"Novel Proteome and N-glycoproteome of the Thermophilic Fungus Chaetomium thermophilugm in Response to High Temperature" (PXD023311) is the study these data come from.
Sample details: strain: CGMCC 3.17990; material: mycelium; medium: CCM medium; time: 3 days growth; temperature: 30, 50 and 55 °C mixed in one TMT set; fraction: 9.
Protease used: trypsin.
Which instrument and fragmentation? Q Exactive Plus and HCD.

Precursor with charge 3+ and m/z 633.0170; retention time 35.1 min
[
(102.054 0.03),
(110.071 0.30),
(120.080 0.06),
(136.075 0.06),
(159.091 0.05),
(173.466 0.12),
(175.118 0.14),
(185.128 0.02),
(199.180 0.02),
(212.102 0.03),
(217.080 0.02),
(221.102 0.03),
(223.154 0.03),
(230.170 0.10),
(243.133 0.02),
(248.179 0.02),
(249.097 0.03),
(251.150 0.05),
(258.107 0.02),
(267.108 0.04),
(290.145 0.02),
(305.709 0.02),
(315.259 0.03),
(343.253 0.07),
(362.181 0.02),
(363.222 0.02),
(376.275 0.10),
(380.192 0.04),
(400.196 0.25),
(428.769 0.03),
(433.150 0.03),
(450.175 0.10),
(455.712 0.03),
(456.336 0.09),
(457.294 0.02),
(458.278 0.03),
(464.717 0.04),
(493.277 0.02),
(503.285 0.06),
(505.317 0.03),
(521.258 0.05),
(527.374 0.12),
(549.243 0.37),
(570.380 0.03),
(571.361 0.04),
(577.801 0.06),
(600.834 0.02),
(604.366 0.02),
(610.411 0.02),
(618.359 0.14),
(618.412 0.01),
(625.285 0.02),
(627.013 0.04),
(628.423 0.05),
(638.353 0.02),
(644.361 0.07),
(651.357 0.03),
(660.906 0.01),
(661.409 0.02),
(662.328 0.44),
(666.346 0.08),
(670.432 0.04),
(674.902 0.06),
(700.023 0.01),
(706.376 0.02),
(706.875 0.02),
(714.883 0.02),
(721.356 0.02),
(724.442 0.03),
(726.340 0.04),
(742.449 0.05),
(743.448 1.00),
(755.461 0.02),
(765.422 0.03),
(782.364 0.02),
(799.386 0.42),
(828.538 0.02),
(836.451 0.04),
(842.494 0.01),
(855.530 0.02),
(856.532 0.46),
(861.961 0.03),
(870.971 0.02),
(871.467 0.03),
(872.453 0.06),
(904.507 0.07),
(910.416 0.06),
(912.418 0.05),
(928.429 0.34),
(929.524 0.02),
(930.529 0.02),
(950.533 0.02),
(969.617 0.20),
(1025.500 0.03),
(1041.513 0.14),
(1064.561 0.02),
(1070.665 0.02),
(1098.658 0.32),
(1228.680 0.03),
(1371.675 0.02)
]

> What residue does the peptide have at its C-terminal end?
Residue: arginine (R).

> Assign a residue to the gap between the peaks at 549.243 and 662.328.
The gap is 113.085, which matches leucine or isoleucine (L/I), residue mass 113.084.

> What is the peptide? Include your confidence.
[TMT6plex]-LLATDILEHLVC[Carbamidomethyl]DR (0.99)

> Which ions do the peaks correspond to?
y1 (175.118); y2 (290.145); y3 (450.175); y4 (549.243); y5 (662.328); y6 (799.386); y6^2+ (400.196); y7 (928.429); y7^2+ (464.717); y8 (1041.513); y8^2+ (521.258); y9^2+ (577.801); y12^2+ (721.356); b1 (343.253); b2 (456.336); b3 (527.374); b4 (628.423); b5 (743.448); b6 (856.532); b7 (969.617); b8 (1098.658); b9^2+ (618.359); b10^2+ (674.902); b11^2+ (724.442); b13^2+ (861.961); y3-NH3 (433.150); y3-NH3^2+ (217.080); y6-NH3 (782.364); y7-H2O (910.416); y7-H2O^2+ (455.712); b4-H2O (610.411); a1 (315.259); a6 (828.538); a8 (1070.665); p-H2O^3+ (627.013); int(LA) (185.128); int(HL-CO) (223.154); int(LE) (243.133); int(EH-H2O) (249.097); int(HL) (251.150); int(EH) (267.108); int(LEH-H2O) (362.181); int(LEH) (380.192); int(ILEH) (493.277); immonium E (102.054); immonium H (110.071); cleaved tag (230.170)

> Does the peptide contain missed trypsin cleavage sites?
No.

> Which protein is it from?
Pentatricopeptide repeat-containing protein (CTHT_0052030, G0SDJ7, Chaetomium thermophilum), residues 346 to 359.

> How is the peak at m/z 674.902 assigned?
At m/z 674.902: b10^2+, corresponding to the first 10 residues (LLATDILEHL), charge 2+.

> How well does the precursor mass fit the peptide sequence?
The calculated m/z is 633.0187, so the error is -2.6 ppm.